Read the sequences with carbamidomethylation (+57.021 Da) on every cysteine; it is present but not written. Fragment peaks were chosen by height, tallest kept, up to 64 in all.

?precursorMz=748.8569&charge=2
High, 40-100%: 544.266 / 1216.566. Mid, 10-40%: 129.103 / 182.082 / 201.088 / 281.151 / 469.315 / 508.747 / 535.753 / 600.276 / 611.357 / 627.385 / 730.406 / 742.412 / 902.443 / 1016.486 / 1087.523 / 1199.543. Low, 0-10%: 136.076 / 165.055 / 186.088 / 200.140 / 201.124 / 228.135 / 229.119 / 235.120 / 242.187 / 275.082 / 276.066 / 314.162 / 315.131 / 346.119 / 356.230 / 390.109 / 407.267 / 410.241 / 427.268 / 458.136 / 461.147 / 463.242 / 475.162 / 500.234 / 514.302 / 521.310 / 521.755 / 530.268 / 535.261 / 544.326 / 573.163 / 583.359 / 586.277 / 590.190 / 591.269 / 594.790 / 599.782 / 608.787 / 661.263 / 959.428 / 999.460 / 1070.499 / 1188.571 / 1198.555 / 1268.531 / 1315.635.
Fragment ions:
182.082: y1 +Y
281.151: y2 +V
242.187: b2 +KL
427.268: b4 +GQ
514.302: b5 +S
627.385: b6 +L
742.412: b7 +D
902.443: b8 +C
1016.486: b9 +N
508.747: b9++
1087.523: b10 +A
544.266: b10++
1216.566: b11 +E
608.787: b11++
1315.635: b12 +V
410.241: b4-NH3
999.460: b9-NH3
500.234: b9-NH3++
1070.499: b10-NH3
535.261: b10-H2O++
535.753: b10-NH3++
1198.555: b11-H2O
1199.543: b11-NH3
599.782: b11-H2O++
600.276: b11-NH3++
1188.571: a11
186.088: int GQ
201.088: int AE
201.124: int SL
229.119: int LD
275.082: int CN
276.066: int DC
315.131: int NAE
346.119: int CNA
390.109: int DCN
461.147: int DCNA
475.162: int CNAE
136.076: immonium Y
Matches:
1. KLGQSLDCNAEVY (0.99)
Mods: only the fixed ones | Elemental formula: C63H101N17O23S | Calculated mass: 1495.6977 Da | Mass error: +1.0 ppm | Matched intensity: 70% | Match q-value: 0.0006 | Organism: Homo sapiens | Peptide ends: one end was not made by the enzyme | Order not fixed by the main ion series: K1-L2, G3-Q4

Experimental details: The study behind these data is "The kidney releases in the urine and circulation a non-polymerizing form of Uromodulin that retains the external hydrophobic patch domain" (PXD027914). The sample comes from Homo sapiens. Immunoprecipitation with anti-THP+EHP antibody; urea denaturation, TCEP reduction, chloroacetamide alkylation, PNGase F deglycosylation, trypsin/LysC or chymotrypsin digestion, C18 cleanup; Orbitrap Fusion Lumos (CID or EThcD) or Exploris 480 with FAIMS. The sample was digested using chymotrypsin. For these spectra the fragmentation method was HCD.